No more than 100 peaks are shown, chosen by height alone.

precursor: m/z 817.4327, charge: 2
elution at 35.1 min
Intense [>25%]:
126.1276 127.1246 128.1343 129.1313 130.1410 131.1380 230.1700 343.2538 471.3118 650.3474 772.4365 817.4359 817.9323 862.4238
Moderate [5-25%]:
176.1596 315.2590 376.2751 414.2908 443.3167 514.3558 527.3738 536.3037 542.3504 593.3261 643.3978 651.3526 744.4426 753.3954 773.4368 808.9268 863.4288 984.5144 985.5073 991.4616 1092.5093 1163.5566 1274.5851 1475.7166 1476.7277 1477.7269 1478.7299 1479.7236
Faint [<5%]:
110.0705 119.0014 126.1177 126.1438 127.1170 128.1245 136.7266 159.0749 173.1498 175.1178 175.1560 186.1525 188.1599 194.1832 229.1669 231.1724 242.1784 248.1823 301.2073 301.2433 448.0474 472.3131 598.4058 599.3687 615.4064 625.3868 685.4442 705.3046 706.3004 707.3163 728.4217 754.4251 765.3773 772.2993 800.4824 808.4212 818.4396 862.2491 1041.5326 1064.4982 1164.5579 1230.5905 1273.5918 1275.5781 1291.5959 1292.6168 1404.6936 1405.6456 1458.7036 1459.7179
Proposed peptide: (tmt)-LQATEPDGGC(cam)K(tmt)
Estimated confidence: almost certain
Formula: C63[13C]8H118N16[15N]2O23S | Calculated mass: 1632.8547 Da | Mass error: -2.4 ppm | Matched intensity: 84% | Backbone bonds with an ion: 10 of 10 | Protein: Cytochrome P450 26A1 (Cyp26a1, O55127) | Residues: 258-268 | Precursor neutral mass: 1632.851 Da | Order not shown by the fragments: none
Ion assignments: 230.17 intact tag | 817.44 prec^2 | 131.14 reporter ion | 862.42 y6 | 129.13 reporter ion | 650.35 y4 | 128.13 reporter ion | 130.14 reporter ion | 817.93 prec^2 isotope | 127.12 reporter ion | 126.13 reporter ion | 471.31 b2 | 343.25 b1 | 772.44 b5 | 315.26 a1 | 542.35 b3 | 643.40 b4 | 376.28 y1 | 984.51 b7 | 744.44 a5 | 863.43 y6 isotope | 1163.56 y9 | 1092.51 y8 | 651.35 y4 isotope | 773.44 b5 isotope | 991.46 y7 | 536.30 y2 | 514.36 a3 | 1274.59 y10-17 | 593.33 y3 | 808.93 prec-17^2 | 443.32 a2 | 1291.60 y10 | 765.38 y5 | 625.39 b4-18 | 754.43 b5-18 | 231.17 intact tag isotope | 472.31 b2 isotope | 1164.56 y9 isotope | 818.44 prec^2 2nd isotope | 1273.59 y10-18 | 1041.53 b8 | 126.12 reporter ion | 808.42 prec-18^2 | 1275.58 y10-17 isotope | 128.12 reporter ion

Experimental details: The study covers Homo sapiens and Mus musculus. The study identifies ubiquitination substrates of the E3 ligase TRIM2 with ubiquitin-specific proximity labelling and TMT proteomics in transfected HEK293-T cells, maps TMEM106B ubiquitination sites and interactors, and profiles the full proteome of wild type versus TRIM2/TRIM3 double knockout mouse stem cell-derived neurons. Experimental condition: method: TMT isobaric labelling, high pH reversed-phase fractionation, nanoLC-MS/MS DDA; fraction: fraction 10. Peptides were generated by digestion with trypsin. Tandem mass spectra were obtained by HCD.